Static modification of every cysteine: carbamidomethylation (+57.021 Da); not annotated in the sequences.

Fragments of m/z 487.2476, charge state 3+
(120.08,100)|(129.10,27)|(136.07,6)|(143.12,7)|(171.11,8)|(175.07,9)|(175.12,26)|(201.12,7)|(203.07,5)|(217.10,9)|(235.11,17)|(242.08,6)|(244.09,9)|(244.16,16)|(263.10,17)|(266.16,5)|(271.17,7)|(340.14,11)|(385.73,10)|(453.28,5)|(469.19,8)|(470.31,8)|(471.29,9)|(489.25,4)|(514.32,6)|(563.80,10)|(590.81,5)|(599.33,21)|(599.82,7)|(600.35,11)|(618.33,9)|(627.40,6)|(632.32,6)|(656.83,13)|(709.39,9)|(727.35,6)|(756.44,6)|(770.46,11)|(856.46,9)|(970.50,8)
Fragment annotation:
  244.16 y(2)
  709.39 y(6)
  856.46 y(7)
  970.50 y(8)
  563.80 y(10)^2+
  599.33 y(11)^2+
  656.83 y(12)^2+
  263.10 b(2)
  129.10 y(1)-H2O
  590.81 y(11)-NH3^2+
  235.11 a(2)
  244.09 int(DAG)
  266.16 int(HK)
  120.08 imm. F
ID: FDAGVNFAEHKPK [high, 99%]
Share of listed intensity explained: 55%
Bond coverage: 7 of 12
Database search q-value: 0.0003
Species: Caenorhabditis elegans
Measured neutral mass: 1458.721 Da
Order taken from the database: G4-V5, A8-K11, P12-K13

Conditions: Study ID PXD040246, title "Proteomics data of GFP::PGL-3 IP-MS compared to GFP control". The biological source of the sample is Caenorhabditis elegans. Recorded for this sample: material: embryos; treatment: heat stress (26 °C); extract: GFP-Trap immunoprecipitation. Cleaved with trypsin. The measurements used Orbitrap Exploris 480 as the mass spectrometer and HCD for fragmentation.